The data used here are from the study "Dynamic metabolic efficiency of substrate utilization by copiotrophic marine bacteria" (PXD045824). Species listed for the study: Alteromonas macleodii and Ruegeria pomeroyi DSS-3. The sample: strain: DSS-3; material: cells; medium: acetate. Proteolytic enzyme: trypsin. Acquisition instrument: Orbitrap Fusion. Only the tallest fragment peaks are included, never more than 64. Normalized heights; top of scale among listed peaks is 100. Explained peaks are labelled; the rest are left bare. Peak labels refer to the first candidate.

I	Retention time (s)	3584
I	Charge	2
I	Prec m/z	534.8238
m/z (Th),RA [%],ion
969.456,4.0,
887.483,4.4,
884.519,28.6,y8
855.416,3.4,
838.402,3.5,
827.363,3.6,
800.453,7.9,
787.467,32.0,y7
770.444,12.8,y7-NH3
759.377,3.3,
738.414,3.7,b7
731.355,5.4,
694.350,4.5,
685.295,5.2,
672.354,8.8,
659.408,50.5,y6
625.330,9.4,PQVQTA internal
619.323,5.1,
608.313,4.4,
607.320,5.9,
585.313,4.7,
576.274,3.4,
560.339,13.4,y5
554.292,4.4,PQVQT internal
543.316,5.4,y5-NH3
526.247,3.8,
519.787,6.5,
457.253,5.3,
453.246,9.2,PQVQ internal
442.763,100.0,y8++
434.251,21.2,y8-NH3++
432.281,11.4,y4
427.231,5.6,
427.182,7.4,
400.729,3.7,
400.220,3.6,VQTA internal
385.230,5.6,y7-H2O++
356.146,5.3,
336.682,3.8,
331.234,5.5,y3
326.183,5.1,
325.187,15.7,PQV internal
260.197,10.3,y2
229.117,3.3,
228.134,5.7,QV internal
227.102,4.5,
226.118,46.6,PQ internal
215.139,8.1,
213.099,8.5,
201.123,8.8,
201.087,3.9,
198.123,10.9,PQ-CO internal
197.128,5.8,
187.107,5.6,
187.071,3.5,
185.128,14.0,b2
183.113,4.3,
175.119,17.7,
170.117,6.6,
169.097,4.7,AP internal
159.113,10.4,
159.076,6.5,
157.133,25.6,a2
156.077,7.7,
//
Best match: LAPQVQTALK, probability 0.99
Elemental formula: C48H85N13O14
Calculated monoisotopic mass: 1067.6339 Da
Error: -0.8 ppm
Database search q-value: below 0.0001
Source protein: TPR/sulfotransferase domain protein (SPO2903, Q5LPE5)
Residues: 257-266
Protein's organism: Ruegeria pomeroyi
Measured neutral mass: 1067.633 Da
Order taken from the database: L1-A2, L9-K10